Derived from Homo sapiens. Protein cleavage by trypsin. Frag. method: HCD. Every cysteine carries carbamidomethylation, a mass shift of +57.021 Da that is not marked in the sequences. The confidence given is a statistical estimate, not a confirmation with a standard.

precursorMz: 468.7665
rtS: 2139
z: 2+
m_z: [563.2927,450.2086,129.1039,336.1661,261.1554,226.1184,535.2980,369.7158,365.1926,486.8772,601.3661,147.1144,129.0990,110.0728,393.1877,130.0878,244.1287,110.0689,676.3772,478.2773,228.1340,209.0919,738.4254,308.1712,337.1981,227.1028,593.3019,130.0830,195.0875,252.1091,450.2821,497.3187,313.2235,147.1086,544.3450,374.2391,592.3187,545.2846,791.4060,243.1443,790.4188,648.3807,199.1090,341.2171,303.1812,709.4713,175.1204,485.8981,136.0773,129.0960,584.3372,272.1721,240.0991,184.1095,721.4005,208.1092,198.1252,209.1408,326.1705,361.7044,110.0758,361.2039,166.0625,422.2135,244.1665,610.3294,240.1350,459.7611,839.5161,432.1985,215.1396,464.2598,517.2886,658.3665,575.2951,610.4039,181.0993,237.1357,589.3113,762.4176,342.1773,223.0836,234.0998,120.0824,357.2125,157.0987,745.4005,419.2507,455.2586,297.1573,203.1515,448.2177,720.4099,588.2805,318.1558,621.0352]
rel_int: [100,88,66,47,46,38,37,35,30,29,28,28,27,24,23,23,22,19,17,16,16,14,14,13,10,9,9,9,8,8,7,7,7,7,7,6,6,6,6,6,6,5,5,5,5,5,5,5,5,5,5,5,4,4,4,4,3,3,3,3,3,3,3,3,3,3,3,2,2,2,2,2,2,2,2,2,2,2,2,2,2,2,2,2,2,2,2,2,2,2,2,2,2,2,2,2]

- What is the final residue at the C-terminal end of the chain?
  K = lysine.

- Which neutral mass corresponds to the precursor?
  It comes to 935.518 Da, via (m/z − 1.00728) × 2.

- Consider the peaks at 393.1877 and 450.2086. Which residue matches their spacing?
  Observed difference: 57.0209. Matching residue: glycine (G). Residue mass: 57.0215.

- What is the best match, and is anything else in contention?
  [+42.0106]-GVHGGLINK [good, 95%]

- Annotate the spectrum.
  110.0728 (imm(H)) | 130.0878 (y1-NH3) | 147.1144 (y1) | 181.0993 (b2-H2O) | 195.0875 (int HG) | 199.1090 (b2) | 209.1408 (int VH-CO) | 228.1340 (int IN) | 237.1357 (int VH) | 243.1443 (y2-H2O) | 244.1287 (y2-NH3) | 244.1665 (y4^2) | 252.1091 (int HGG) | 261.1554 (y2) | 308.1712 (a3) | 318.1558 (b3-H2O) | 336.1661 (b3) | 341.2171 (int LIN) | 357.2125 (y3-NH3) | 361.2039 (y7-NH3^2) | 365.1926 (a4) | 369.7158 (y7^2) | 374.2391 (y3) | 393.1877 (b4) | 419.2507 (y8^2) | 422.2135 (a5) | 432.1985 (b5-H2O) | 450.2086 (b5) | 459.7611 (parent-H2O^2) | 535.2980 (a6) | 544.3450 (y5) | 545.2846 (b6-H2O) | 563.2927 (b6) | 584.3372 (y6-NH3) | 601.3661 (y6) | 648.3807 (a7) | 658.3665 (b7-H2O) | 676.3772 (b7) | 721.4005 (y7-NH3) | 738.4254 (y7) | 790.4188 (b8)